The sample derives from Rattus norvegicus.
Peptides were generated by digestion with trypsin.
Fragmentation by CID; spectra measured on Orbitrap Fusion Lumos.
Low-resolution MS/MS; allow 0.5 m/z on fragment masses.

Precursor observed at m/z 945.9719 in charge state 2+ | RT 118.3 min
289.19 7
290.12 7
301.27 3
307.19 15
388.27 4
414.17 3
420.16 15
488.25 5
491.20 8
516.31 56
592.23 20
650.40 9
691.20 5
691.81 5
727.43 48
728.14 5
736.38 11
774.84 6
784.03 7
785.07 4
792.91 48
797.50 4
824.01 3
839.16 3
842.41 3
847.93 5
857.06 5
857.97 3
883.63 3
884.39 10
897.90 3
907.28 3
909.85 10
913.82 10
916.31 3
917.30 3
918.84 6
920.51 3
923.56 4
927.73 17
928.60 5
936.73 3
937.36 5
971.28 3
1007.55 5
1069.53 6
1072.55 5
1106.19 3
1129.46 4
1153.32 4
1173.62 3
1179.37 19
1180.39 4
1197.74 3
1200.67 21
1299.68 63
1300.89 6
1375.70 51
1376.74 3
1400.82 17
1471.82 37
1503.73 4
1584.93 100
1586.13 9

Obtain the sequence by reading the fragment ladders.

The precursor m/z of 945.9719 at charge 2+ translates to a neutral mass of 1889.929 Da.

Series: y; read from: C-terminus; start: water plus a proton (19.018):
y2 307.19: +288.17 = a mass that would fit C(+57.02) + Q
y3 420.16: +112.97 = L/I
y4 491.20: +71.04 = A
y5 592.23: +101.03 = T
y6 691.20: +98.97 = V
y8 920.51: +229.31 = a mass that would fit D + N, or Q + T
y9 1007.55: +87.04 = S
y ion 1375.70: +368.15 = an unread stretch
y ion 1503.73: +128.03 = Q
Intact peptide (MH+) less the final y ion: 387.21 = a mass that would fit A + S, or G + T, after taking off the terminal +229.16

b-ion ladder, read starting at the N-terminus, from a single proton (1.007):
b1 301.27: +300.26 = A with the terminal +229.16
b2 388.27: +87.00 = S
b3 516.31: +128.04 = Q
b ion 797.50: +281.19 = an unread stretch
b ion 884.39: +86.89 = S
b ion 1072.55: +188.16 = a mass that would fit G + M, or S + T
b ion 1200.67: +128.12 = Q
b ion 1299.68: +99.01 = V
b ion 1400.82: +101.14 = T
b ion 1471.82: +71.00 = A
b ion 1584.93: +113.11 = L/I
The whole peptide (MH+ - H2O) lies 288.00 above the last b ion, matching a mass that would fit C(+57.02) + Q

Across the two ladders, b 1072.55 to the complement of y 920.51: 101.12 = T

So far the sequence reads (+229.16)-ASQ{281.19}SSTQVTAL{288.17}, with masses in place of the unread parts. L is written for L/I.

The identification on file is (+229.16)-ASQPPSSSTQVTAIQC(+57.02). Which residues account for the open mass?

281.19: PPS, 281.138 by calculation
288.17: QC(+57.02), 288.089 by calculation
Its calculated mass is 1889.936 Da, and the precursor gives 1889.929.

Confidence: very high
Fragment assignments: y2 (307.19); y3 (420.16); y4 (491.20); y5 (592.23); y6 (691.20); y8 (920.51); y9 (1007.55); y13 (1375.70); y14 (1503.73); b1 (301.27); b2 (388.27); b3 (516.31); b6 (797.50); b7 (884.39); b9 (1072.55); b10 (1200.67); b11 (1299.68); b12 (1400.82); b13 (1471.82); b14 (1584.93); y2-H2O (289.19); a3 (488.25); y13 M+1 (1376.74); b14 M+1 (1586.13)